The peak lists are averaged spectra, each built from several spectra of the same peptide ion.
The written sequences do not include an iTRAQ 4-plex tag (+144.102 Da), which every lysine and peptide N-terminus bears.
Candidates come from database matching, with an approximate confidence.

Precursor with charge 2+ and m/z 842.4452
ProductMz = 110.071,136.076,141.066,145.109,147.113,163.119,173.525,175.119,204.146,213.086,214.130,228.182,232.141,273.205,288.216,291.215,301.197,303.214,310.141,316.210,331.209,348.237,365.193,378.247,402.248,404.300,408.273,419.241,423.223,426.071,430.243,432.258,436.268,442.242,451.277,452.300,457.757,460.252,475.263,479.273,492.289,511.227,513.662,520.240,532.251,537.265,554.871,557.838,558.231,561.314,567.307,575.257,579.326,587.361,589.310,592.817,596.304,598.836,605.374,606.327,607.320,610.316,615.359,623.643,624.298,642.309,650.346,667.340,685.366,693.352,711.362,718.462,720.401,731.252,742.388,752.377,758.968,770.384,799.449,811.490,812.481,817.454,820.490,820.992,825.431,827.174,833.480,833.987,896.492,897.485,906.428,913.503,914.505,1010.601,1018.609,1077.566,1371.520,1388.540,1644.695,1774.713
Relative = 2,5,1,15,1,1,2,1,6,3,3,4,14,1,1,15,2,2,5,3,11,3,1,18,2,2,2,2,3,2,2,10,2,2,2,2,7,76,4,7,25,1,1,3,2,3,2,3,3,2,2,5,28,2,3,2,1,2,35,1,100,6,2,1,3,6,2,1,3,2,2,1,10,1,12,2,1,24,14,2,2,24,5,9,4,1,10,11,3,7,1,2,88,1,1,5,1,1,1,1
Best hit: SVEFYPPDINSK (very strong)
Modified residues: only the fixed ones | Formula: C72[13C]6H118N16[15N]2O23 | Monoisotopic mass: 1682.8759 Da | Share of listed intensity explained: 78% | Bonds covered: 11 of 11
Identified fragments: 136.076: imm Y, 145.109: cleaved tag, 204.146: a1, 213.086: internal PD, 232.141: b1, 273.205: y1-H2O, 291.215: y1, 303.214: a2, 310.141: internal PPD, 331.209: b2, 378.247: y2, 423.223: internal PPDI, 432.258: a3, 442.242: b3-H2O, 457.757: y7^2+, 460.252: b3, 475.263: y3-NH3, 492.289: y3, 537.265: internal PPDIN, 579.326: a4, 587.361: y4-H2O, 589.310: b4-H2O, 605.374: y4, 607.320: b4, 624.298: internal PPDINS, 720.401: y5, 742.388: a5, 752.377: b5-H2O, 770.384: b5, 799.449: y6-H2O, 817.454: y6, 896.492: y7-H2O, 897.485: y7-NH3, 914.505: y7, 1077.566: y8

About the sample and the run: Material from Plasmodium falciparum was analysed. Fragmentation | HCD.